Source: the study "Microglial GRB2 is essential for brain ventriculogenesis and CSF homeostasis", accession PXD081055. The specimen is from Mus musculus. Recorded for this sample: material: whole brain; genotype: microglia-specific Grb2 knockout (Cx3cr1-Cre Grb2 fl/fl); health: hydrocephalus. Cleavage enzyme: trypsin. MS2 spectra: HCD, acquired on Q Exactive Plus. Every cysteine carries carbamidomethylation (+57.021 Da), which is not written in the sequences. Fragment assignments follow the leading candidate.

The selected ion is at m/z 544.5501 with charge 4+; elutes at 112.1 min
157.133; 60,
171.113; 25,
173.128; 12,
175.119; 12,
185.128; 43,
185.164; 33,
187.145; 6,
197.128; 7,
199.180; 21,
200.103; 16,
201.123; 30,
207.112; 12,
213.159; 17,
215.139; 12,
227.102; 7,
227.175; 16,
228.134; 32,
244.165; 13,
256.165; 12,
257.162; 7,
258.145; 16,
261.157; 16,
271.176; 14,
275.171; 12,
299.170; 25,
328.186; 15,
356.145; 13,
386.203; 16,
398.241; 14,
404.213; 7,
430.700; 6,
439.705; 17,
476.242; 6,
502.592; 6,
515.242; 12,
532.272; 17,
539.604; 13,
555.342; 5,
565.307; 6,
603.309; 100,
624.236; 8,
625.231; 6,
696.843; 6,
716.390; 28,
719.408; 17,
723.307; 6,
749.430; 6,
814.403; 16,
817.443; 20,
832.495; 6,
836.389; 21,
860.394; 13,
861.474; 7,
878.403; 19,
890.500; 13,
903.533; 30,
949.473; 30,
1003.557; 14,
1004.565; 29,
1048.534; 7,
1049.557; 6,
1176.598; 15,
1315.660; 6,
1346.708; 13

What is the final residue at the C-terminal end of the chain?
It is lysine (K).

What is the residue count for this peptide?
It contains 21 residues.

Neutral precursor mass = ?
2174.171 Da, which is the difference m/z − 1.00728 multiplied by 4.

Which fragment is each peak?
{"b2": 171.113, "b3": 228.134, "y2-H2O": 257.162, "y2-NH3": 258.145, "a4": 271.176, "y2": 275.171, "b4": 299.170, "y3-H2O": 386.203, "b5": 398.241, "y3": 404.213, "y4-NH3": 515.242, "y4": 532.272, "y5": 603.309, "y6": 716.390, "y12": 1315.660, "b14": 1346.708}

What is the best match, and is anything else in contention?
GLGAVILVHAENGDLIAQEQK
Certainty: 99%

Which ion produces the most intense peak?
Ion y5 is the peak at m/z 603.309: the last 5 residues (AQEQK), charge 1+.

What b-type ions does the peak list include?
b2, b3, b4, b5 and b14.